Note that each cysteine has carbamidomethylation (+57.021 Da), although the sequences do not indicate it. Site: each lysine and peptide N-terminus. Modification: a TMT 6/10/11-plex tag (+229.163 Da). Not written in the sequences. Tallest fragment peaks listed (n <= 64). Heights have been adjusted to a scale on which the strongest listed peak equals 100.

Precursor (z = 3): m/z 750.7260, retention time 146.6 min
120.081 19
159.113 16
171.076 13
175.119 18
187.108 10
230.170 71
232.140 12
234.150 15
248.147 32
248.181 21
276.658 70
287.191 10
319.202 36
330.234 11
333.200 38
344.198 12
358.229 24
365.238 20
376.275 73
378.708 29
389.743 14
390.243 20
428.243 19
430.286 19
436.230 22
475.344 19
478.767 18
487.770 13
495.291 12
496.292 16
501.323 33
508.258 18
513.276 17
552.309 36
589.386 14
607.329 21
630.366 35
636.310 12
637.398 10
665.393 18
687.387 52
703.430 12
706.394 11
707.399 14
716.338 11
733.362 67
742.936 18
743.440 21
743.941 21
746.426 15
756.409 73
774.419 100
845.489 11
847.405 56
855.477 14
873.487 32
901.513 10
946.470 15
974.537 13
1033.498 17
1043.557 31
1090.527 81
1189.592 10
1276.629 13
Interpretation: SLAEGSVTSVGSVNPAENFR
Confidence: very high
Molecular formula: C93[13C]4H157N26[15N]O34
Error: +3.1 ppm
Share of listed intensity explained: 52%
Bond coverage: 16 of 19
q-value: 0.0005
Protein match: X-ray repair cross-complementing protein 5 (XRCC5, P13010)
Taxon: Homo sapiens
Measured neutral mass: 2249.156 Da
Cleavage: one end was not made by the enzyme
Marked peaks: {"120.081": "imm(F)", "159.113": "internal SV-CO", "175.119": "y1+", "187.108": "internal SV", "230.170": "intact tag", "430.286": "b2+", "436.230": "y3+", "501.323": "b3+", "630.366": "b4+", "636.310": "y5+", "687.387": "b5+", "716.338": "y6-NH3+", "733.362": "y6+", "746.426": "a6+", "756.409": "b6-H2O+", "774.419": "b6+", "845.489": "a7+", "847.405": "y7+", "855.477": "b7-H2O+", "873.487": "b7+", "946.470": "y8+", "974.537": "b8+", "1033.498": "y9+", "1043.557": "b9-H2O+", "1090.527": "y10+", "1189.592": "y11+", "1276.629": "y12+"}

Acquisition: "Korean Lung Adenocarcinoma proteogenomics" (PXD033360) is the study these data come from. Species sampled: Homo sapiens. Experimental condition: material: lung tissue; clinical group: never-smoker lung adenocarcinoma without EGFR or ALK alteration; extract: tryptic peptides, high-pH reversed-phase fraction, global proteome; fraction: 11. The proteins had been digested by trypsin. Fragmentation by HCD; spectra measured on Q Exactive.